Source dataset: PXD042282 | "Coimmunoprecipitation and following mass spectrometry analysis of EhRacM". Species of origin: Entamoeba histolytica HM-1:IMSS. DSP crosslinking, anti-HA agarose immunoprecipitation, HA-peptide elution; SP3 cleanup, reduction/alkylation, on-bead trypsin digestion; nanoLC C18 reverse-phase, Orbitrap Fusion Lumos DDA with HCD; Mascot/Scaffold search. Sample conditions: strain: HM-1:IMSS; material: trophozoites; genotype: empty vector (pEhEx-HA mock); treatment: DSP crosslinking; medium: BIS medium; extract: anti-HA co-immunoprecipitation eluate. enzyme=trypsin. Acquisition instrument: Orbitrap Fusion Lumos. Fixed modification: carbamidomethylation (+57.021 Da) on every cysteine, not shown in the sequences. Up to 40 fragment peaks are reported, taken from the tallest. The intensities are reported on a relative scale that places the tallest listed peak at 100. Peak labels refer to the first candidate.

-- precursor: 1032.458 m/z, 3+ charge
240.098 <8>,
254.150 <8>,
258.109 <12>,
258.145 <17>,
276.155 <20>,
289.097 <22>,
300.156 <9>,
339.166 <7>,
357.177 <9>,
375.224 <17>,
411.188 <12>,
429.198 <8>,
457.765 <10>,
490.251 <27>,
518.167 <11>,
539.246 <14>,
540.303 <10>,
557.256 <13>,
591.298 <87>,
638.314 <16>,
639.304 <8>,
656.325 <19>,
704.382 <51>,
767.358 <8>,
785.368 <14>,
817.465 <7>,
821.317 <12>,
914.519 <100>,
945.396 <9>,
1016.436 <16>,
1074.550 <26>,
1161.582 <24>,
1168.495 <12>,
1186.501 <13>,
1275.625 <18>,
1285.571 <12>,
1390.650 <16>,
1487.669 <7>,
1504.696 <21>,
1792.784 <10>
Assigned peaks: 276.155 y2 +EK; 375.224 y3 +V; 490.251 y4 +D; 591.298 y5 +T; 704.382 y6 +I; 817.465 y7 +I; 914.519 y8 +P; 457.765 y8++; 1074.550 y9 +C; 1161.582 y10 +S; 1275.625 y11 +N; 638.314 y11++; 1390.650 y12 +D; 1504.696 y13 +N; 1792.784 y15 +CQ; 300.156 b3 +EGI; 429.198 b4 +E; 557.256 b5 +Q; 656.325 b6 +V; 785.368 b7 +E; 945.396 b8 +C; 1016.436 b9 +A; 258.145 y2-H2O; 1487.669 y13-NH3; 411.188 b4-H2O; 539.246 b5-H2O; 639.304 b6-NH3; 767.358 b7-H2O; 1186.501 b11-H2O; 1285.571 b12-H2O; 240.098 int EQ-H2O; 258.109 int EQ; 289.097 int CQ; 339.166 int EQV-H2O; 357.177 int EQV; 518.167 int CQND; 540.303 int PIITD
Sequence: EGIEQVECASTVCQNDNSCPIITDVEK, 99%
Modifications: only the fixed ones
Formula: C124H203N35O51S3
Intensity explained: 96%
Bond coverage: 20 of 26
Observed mass: 3094.352 Da
Order not fixed by the main ion series: E1-I3, S10-V12, C13-Q14, E26-K27